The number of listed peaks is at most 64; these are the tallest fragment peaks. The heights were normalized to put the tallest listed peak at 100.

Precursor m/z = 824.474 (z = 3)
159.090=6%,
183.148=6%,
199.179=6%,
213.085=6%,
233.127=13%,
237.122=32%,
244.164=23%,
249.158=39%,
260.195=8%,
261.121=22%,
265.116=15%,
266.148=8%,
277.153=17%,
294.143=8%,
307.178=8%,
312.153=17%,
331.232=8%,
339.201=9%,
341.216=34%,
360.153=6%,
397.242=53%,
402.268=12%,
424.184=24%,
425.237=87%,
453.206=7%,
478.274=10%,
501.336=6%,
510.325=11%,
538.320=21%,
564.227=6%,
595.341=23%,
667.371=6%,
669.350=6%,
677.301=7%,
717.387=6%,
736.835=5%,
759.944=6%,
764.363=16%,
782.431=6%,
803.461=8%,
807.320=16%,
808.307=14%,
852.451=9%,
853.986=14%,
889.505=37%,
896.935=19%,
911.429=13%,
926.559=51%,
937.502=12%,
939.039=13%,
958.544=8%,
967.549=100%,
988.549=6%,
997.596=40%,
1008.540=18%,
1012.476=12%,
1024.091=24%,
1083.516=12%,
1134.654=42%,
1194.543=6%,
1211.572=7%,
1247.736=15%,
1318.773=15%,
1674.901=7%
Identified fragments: y2 (260.195); y3 (331.232); y4 (402.268); y5 (501.336); y9 (926.559); y10 (997.596); y11 (1134.654); y12 (1247.736); y13 (1318.773); y15++ (759.944); y16++ (803.461); y17++ (853.986); y18++ (889.505); y19++ (939.039); y20++ (967.549); y21++ (1024.091); b3 (312.153); b4 (425.237); b5 (538.320); b6 (595.341); y20-H2O++ (958.544); b3-H2O (294.143); a4 (397.242); a5 (510.325); int QIV (341.216)
Sequence: [Gln->pyro-Glu]-QSLLIGVATSSLALHAPSQIVAAIK (prob. 99%)
Explained intensity: 59%
Bonds covered: 17 of 24
Stretches of unproven order: Q1-L3, S11-L12, P17-I20, I24-K25

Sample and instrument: Protein cleavage by trypsin. Mass spectrometer: Orbitrap Fusion Lumos. Fragmentation method: HCD.